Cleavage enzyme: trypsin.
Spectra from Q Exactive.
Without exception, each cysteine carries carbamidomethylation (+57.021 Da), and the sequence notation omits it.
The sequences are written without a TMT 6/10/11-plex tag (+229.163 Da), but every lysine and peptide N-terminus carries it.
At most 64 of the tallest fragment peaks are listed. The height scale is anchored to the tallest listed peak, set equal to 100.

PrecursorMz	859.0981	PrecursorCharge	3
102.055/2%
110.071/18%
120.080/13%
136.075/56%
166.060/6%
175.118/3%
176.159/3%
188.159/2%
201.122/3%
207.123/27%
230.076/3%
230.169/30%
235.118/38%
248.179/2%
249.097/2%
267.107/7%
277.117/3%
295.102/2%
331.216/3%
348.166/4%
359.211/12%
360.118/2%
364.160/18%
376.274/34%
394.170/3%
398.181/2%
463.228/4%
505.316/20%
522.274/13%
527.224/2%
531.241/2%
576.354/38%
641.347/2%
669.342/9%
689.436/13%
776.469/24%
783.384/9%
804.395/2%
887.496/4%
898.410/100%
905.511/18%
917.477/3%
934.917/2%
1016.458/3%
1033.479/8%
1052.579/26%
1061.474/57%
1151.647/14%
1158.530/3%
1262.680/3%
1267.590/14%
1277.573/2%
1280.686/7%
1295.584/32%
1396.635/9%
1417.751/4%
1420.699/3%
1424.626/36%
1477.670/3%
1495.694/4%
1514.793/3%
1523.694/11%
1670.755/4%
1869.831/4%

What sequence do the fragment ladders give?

The precursor, m/z 859.0981 with charge state 3+, has neutral mass 2574.272 Da.

y ladder, starting at 19.018 for water plus a proton, read from the C-terminus:
y1 376.274: +357.256 = K(+229.16)
y2 505.316: +129.042 = E
y3 576.354: +71.038 = A
y4 689.436: +113.082 = L/I
y5 776.469: +87.033 = S
y6 905.511: +129.042 = E
y7 1052.579: +147.068 = F
y8 1151.647: +99.068 = V
y9 1280.686: +129.039 = E
y10 1417.751: +137.065 = H
y11 1514.793: +97.042 = P
Between the last y ion and the whole peptide (MH+): 1060.49 = an unresolved gap

Start at 1.007 (a proton) and follow the b series from the N-terminus:
b1 359.211: +358.204 = E with the terminal +229.16
b2 522.274: +163.063 = Y
b3 669.342: +147.068 = F
b4 783.384: +114.042 = N
b5 898.410: +115.026 = D
b6 1061.474: +163.064 = Y
b7 1158.530: +97.056 = P
b8 1295.584: +137.054 = H
b9 1424.626: +129.042 = E
b10 1523.694: +99.068 = V
b11 1670.755: +147.061 = F

Spectrum assigned to EYFNDYPHEVFESIAEK (calc. 2574.268 Da). The ladders do not distinguish L from I.

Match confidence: 99%
Ion assignments:
ion	m/z
y1	376.274
y2	505.316
y3	576.354
y4	689.436
y5	776.469
y6	905.511
y7	1052.579
y8	1151.647
y9	1280.686
y10	1417.751
y11	1514.793
b1	359.211
b2	522.274
b3	669.342
b4	783.384
b5	898.410
b6	1061.474
b7	1158.530
b8	1295.584
b9	1424.626
b10	1523.694
b11	1670.755
y6-18	887.496
y9-18	1262.680
b8-18	1277.573
b13-18^2	934.917
a1	331.216
a3	641.347
a6	1033.479
a8	1267.590
a9	1396.635
a10	1495.694
int(SI)	201.122
int(PH-28)	207.123
int(ND)	230.076
int(PH)	235.118
int(HE-18)	249.097
int(HE)	267.107
int(FE)	277.117
int(PHE)	364.160
int(YPH)	398.181
int(PHEV)	463.228
int(YPHE)	527.224
immonium E	102.055
immonium H	110.071
immonium F	120.080
immonium Y	136.075
whole tag	230.169